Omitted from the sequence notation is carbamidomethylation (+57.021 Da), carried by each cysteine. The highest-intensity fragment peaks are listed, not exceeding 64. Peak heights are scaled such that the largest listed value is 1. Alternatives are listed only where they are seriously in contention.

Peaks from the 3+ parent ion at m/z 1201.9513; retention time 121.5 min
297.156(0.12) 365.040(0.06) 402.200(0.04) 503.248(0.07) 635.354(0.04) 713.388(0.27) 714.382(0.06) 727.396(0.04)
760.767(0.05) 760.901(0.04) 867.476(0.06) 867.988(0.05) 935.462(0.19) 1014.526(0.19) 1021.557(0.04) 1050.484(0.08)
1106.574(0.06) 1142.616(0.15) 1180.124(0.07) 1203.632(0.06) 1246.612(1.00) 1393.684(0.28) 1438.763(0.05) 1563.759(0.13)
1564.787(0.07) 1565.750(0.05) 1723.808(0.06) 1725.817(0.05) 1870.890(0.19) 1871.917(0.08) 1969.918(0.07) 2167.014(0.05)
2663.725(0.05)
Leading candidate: KGTDTPLPGFKPAQPVVFCGLFPVDANDFEALR
Conf.: strong, 90%
Elemental formula: C166H251N41O47S; Calculated mass: 3602.8232 Da; Error: +2.5 ppm; Explained intensity: 77%; Backbone bonds with an ion: 15 of 32; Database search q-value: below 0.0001; Observed mass: 3602.832 Da
Annotation: 297.16: PAQ internal | 402.20: b4 | 503.25: b5 | 635.35: y5 | 713.39: b7 | 867.48: b17++ | 935.46: y8 | 1014.53: b10 | 1050.48: y9 | 1142.62: b11 | 1246.61: y11 | 1393.68: y12 | 1438.76: b14 | 1563.76: y14 | 1723.81: y15 | 1870.89: y16 | 1969.92: y17

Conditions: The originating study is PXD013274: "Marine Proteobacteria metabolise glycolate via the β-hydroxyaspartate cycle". The material is from Paracoccus denitrificans PD1222. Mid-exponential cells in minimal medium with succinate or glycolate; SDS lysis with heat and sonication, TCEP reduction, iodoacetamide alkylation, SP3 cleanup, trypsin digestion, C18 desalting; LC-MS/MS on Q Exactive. The peptides come from proteins digested with trypsin. Mass spectrometer used: Q Exactive.